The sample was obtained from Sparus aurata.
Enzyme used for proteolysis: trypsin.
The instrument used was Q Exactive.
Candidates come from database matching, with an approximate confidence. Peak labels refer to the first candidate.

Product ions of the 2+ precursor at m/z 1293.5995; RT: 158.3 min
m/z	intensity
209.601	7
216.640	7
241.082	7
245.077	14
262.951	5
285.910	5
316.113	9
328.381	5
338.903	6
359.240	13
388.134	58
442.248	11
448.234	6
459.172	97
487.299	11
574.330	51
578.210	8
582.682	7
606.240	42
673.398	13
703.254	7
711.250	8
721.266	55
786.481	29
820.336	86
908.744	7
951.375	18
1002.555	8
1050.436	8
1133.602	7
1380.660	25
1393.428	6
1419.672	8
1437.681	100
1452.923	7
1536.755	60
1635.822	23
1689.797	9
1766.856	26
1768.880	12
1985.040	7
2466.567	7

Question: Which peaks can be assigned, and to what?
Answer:
| m/z | ion |
|---|---|
| 359.24 | y3 |
| 487.30 | y4 |
| 574.33 | y5 |
| 673.40 | y6 |
| 786.48 | y7 |
| 1002.56 | y9 |
| 1133.60 | y10 |
| 1380.66 | y12 |
| 1437.68 | y13 |
| 1536.76 | y14 |
| 1635.82 | y15 |
| 1766.86 | y16 |
| 388.13 | b3 |
| 459.17 | b4 |
| 606.24 | b5 |
| 721.27 | b6 |
| 820.34 | b7 |
| 951.38 | b8 |
| 1050.44 | b9 |
| 1419.67 | y13-H2O |
| 241.08 | b2-H2O |
| 703.25 | b6-H2O |
| 245.08 | DE internal |
| 316.11 | DEA internal |

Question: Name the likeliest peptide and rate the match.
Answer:
1. [+42.0106]-TDEAFDVMVVGSC[+57.0215]MTDLVSQALR	very high

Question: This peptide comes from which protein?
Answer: Ribokinase (RBKS, A0A671TPA2), residues 17 to 39.

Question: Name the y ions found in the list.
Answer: y3, y4, y5, y6, y7, y9, y10, y12, y13, y14, y15 and y16.